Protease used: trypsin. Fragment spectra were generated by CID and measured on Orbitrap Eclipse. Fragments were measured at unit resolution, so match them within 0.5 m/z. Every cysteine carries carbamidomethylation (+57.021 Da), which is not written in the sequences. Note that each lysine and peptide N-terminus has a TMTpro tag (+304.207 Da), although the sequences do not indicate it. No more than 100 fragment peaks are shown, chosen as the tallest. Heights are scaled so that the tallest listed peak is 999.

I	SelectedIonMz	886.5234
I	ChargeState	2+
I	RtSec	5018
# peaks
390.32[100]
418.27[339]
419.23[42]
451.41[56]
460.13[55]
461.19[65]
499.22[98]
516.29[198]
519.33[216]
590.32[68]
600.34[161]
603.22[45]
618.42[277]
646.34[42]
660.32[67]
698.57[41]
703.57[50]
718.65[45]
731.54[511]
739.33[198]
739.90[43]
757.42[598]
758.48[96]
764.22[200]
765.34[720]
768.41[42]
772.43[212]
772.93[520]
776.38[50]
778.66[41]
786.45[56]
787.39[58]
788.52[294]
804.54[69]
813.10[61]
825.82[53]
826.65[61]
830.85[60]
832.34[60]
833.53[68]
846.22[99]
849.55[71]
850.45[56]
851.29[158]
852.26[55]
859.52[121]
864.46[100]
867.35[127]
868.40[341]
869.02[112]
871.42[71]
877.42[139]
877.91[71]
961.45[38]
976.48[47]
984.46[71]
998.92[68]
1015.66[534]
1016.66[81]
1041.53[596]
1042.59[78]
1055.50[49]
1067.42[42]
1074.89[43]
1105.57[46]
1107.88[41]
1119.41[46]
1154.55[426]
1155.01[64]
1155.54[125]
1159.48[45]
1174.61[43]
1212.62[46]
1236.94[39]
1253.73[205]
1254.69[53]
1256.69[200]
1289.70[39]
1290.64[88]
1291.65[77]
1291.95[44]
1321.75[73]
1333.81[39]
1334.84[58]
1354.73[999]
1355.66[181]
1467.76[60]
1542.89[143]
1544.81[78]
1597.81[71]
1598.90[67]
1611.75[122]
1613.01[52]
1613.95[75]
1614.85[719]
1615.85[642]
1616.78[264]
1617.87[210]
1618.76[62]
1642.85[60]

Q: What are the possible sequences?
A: ITVLGVQPGSPPFR (prob. 99%)

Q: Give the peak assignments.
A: y3 (419.23); y4 (516.29); y5 (603.22); y6 (660.32); y7 (757.42); y9 (984.46); y10 (1041.53); y11 (1154.55); y12 (1253.73); y13 (1354.73); b1 (418.27); b2 (519.33); b3 (618.42); b4 (731.54); b5 (788.52); b7 (1015.66); b10 (1256.69); b13 (1597.81); y4-NH3 (499.22); y7-H2O (739.33); y8-H2O (867.35); y8-NH3 (868.40); b3-H2O (600.34); a1 (390.32); a4 (703.57); a6 (859.52); precursor-H2O^2 (877.42); y7 13C (758.48); b7 13C (1016.66); y10 13C (1042.59); y12 13C (1254.69); y13 13C (1355.66); b13 13C (1598.90)

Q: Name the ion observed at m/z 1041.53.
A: m/z 1041.53 is labelled y10, which refers to the last 10 residues (GVQPGSPPFR), charge 1+.